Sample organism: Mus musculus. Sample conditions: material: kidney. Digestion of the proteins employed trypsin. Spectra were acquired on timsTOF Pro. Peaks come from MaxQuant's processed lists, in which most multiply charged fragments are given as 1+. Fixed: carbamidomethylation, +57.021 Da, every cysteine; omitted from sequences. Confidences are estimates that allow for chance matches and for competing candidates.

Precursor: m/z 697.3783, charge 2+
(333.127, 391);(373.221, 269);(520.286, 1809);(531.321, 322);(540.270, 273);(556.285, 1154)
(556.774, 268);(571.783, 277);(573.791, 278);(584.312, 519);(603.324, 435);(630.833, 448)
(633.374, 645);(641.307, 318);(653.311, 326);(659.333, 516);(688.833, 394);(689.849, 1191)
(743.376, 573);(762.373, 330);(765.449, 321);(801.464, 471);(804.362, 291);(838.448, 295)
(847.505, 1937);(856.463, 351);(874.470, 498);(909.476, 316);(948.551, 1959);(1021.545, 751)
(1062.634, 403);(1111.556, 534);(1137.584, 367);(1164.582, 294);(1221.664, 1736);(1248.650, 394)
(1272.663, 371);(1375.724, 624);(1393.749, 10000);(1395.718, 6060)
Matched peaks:
ion	m/z
b3	333.127
y3	373.221
y4	520.286
y8(2+)	531.321
y5	633.374
b6-H2O	743.376
y6	847.505
b7-H2O	856.463
b7	874.470
y7	948.551
b8	1021.545
y9	1221.664
precursor	1393.749
Leading candidate: TACLTK[+86.0368]LFPTR
Certainty: high
Calculated mass: 1392.7435 Da
Matched intensity: 55%
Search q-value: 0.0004
From protein: Succinate dehydrogenase [ubiquinone] flavoprotein subunit, mitochondrial (Sdha, Q8K2B3)
Precursor neutral mass: 1392.742 Da
Cleavage: one end was not made by the enzyme
Residues the ladder does not order: T1-A2, P9-R11